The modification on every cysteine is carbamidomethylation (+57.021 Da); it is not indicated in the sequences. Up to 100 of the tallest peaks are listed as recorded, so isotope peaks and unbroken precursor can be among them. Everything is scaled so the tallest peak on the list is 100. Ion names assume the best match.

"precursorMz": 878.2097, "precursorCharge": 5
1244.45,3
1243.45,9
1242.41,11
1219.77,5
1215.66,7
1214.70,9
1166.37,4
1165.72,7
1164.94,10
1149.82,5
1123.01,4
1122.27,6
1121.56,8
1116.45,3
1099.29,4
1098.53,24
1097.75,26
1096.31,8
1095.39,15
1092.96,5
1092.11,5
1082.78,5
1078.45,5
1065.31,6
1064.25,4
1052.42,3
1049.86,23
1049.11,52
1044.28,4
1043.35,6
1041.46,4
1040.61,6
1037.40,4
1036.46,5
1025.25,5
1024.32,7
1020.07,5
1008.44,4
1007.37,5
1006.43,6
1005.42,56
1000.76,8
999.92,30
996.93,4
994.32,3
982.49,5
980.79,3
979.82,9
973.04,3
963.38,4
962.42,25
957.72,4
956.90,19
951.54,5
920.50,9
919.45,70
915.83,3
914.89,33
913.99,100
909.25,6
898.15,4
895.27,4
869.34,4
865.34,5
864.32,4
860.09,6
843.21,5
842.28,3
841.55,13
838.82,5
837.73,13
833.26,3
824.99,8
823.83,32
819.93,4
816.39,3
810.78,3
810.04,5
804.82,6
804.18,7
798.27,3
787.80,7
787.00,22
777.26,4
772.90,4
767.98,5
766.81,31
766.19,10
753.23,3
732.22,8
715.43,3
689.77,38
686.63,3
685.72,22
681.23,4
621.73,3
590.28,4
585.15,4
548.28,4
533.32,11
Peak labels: 766.81 = y19+++, 919.45 = y23+++, 962.42 = y24+++, 1005.42 = y25+++, 1049.11 = y26+++, 1121.56 = y28+++, 732.22 = b6, 1095.39 = b9, 1242.41 = b10, 1096.31 = b9 isotope, 1243.45 = b10 isotope
First choice: LNEIDFYEAFMEEPM[Oxidation]TIPDKPNSEEEIVSFVEEHRR isolated at M+1 (prob. 35%); else LNEIDFYEAFMEEPM[Oxidation]TIPDKPN[Deamidated]SEEEIVSFVEEHRR (prob. 15%); else LNEIDFYEAFM[Oxidation]EEPMTIPDKPN[Deamidated]SEEEIVSFVEEHRR (prob. 10%)

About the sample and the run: The protease used was trypsin. Fragmentation by CID. MS2 resolution: low (0.5 m/z tolerance).